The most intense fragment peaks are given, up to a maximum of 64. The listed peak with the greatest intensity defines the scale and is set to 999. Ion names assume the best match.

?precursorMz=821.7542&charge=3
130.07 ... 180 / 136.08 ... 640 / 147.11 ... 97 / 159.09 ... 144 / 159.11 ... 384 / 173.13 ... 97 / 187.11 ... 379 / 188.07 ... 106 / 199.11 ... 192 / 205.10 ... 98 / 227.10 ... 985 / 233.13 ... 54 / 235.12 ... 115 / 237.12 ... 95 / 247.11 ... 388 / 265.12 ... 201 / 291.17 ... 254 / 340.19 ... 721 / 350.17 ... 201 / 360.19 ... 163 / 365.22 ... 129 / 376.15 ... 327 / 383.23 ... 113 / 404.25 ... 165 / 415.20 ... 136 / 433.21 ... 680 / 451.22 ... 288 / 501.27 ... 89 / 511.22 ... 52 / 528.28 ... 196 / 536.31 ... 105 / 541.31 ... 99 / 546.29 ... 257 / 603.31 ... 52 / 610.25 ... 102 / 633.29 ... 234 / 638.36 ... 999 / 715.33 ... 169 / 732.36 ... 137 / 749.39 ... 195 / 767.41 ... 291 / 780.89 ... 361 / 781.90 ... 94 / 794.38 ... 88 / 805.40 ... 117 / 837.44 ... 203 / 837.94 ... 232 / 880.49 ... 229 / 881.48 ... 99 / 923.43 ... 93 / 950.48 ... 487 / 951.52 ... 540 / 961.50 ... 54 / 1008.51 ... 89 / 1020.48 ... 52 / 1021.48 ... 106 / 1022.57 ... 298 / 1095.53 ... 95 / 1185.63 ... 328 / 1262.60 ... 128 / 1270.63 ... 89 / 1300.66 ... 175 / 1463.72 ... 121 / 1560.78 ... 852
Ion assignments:
147.11	y1 +K
291.17	y3 +SG
404.25	y4 +I
541.31	y5 +H
638.36	y6 +P
767.41	y7 +E
880.49	y8 +L
951.52	y9 +A
1022.57	y10 +A
1185.63	y11 +Y
1300.66	y12 +D
1463.72	y13 +Y
732.36	y13^2
1560.78	y14 +P
780.89	y14^2
837.44	y15^2 +L
950.48	y17^2 +PE
187.11	b2 +SV
350.17	b3 +Y
451.22	b4 +T
749.39	y7-18
433.21	b4-18
546.29	b5-18
159.11	a2
199.11	internal-PE-28
227.10	internal-PE
235.12	internal-PH
237.12	internal-YT-28
247.11	internal-YT-18
265.12	internal-YT
340.19	internal-LPE
376.15	internal-PYD
610.25	internal-PYDYA
715.33	internal-PELPYD
136.08	Y immonium
837.94	y15^2+i
Best candidate: SVYTLPELPYDYAALEPHISGK (confidence 99%)
Elemental formula: C115H171N25O35
Calculated monoisotopic mass: 2462.2369 Da
Matched intensity: 80%
Backbone bonds with an ion: 18 of 21
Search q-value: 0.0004
Order not shown by the fragments: S1-V2, P6-E7, S20-G21

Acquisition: Digestion protease: trypsin. Fragmentation: HCD; instrument: Q Exactive.